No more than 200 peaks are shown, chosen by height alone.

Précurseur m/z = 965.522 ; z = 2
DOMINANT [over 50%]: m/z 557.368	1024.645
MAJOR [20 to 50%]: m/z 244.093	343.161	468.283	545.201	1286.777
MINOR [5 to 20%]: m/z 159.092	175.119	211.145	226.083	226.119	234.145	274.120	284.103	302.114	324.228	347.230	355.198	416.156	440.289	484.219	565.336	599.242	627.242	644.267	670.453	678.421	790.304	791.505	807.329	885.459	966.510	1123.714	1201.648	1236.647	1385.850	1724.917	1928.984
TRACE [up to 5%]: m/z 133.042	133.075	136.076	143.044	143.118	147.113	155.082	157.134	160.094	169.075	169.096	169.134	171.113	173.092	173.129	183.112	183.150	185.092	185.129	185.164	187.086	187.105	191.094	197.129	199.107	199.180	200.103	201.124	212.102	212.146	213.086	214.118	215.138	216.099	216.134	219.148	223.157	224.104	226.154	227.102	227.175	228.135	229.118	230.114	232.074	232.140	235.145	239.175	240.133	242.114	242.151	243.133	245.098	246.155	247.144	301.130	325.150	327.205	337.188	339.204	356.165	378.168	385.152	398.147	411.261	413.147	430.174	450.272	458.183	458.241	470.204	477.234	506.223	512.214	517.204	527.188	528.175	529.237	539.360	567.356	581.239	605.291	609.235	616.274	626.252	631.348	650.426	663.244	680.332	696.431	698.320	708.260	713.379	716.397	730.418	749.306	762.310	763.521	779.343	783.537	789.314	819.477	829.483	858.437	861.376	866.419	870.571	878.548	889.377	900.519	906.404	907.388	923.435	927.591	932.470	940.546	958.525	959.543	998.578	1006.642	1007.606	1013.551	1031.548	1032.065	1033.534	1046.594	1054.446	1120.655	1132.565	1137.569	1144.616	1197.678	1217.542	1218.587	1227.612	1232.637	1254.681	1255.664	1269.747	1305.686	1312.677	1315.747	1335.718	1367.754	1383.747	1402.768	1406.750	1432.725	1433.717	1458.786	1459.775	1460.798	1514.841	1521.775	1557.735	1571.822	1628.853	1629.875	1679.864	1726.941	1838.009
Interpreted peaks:
* 147.11 = y1 +K
* 234.15 = y2 +S
* 347.23 = y3 +I
* 557.37 = y5 +PI
* 670.45 = y6 +L
* 783.54 = y7 +L
* 870.57 = y8 +S
* 927.59 = y9 +G
* 1024.65 = y10 +P
* 1123.71 = y11 +V
* 1286.78 = y12 +Y
* 1385.85 = y13 +V
* 302.11 = b2 +DW
* 416.16 = b3 +N
* 545.20 = b4 +E
* 644.27 = b5 +V
* 807.33 = b6 +Y
* 906.40 = b7 +V
* 216.13 = y2-H2O
* 539.36 = y5-H2O
* 1006.64 = y10-H2O
* 1269.75 = y12-NH3
* 284.10 = b2-H2O
* 398.15 = b3-H2O
* 527.19 = b4-H2O
* 528.18 = b4-NH3
* 627.24 = b5-NH3
* 790.30 = b6-NH3
* 889.38 = b7-NH3
* 1679.86 = b15-NH3
* 274.12 = a2
* 517.20 = a4
* 616.27 = a5
* 779.34 = a6
* 155.08 = PG internal
* 169.13 = VP-CO internal
* 173.13 = SL-CO internal
* 183.11 = SL-H2O internal
* 183.15 = LP-CO internal
* 197.13 = VP internal
* 199.18 = LL-CO internal
* 201.12 = SL internal
* 211.15 = LP internal
* 216.10 = NE-CO internal
* 224.10 = PGS-H2O internal
* 226.08 = NE-H2O internal
* 227.18 = LL internal
* 229.12 = EV internal
* 242.11 = PGS internal
* 244.09 = NE internal
* 301.13 = WN internal
* 324.23 = LLP internal
* 325.15 = NEV-H2O internal
* 343.16 = NEV internal
* 355.20 = PGSL internal
* 411.26 = SLLP internal
* 430.17 = WNE internal
* 468.28 = PGSLL internal
* 506.22 = NEVY internal
* 565.34 = PGSLLP internal
* 136.08 = imm. Y
* 159.09 = imm. W
* 160.09 = imm. W iso1
* 212.15 = LP internal iso1
* 245.10 = NE internal iso1
Match: DWNEVYVPGSLLPIISK
Estimated confidence: 99%
PTMs: none
Chemical formula: C91H140N20O26
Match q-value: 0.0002
Protein: Glutamate synthase (NADPH) small chain (gltB2, A0ABY3Z900)
Location: 26-42
Observed mass: 1929.029 Da

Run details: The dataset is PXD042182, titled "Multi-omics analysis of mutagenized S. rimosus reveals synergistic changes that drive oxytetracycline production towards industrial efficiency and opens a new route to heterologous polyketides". The analysed material came from Streptomyces rimosus subsp. rimosus. Sample conditions: material: cells. Digestion of the proteins employed trypsin. Acquisition instrument: Q Exactive HF. Fragment m/z values are singly charged equivalents where a charge could be assigned, and as recorded otherwise.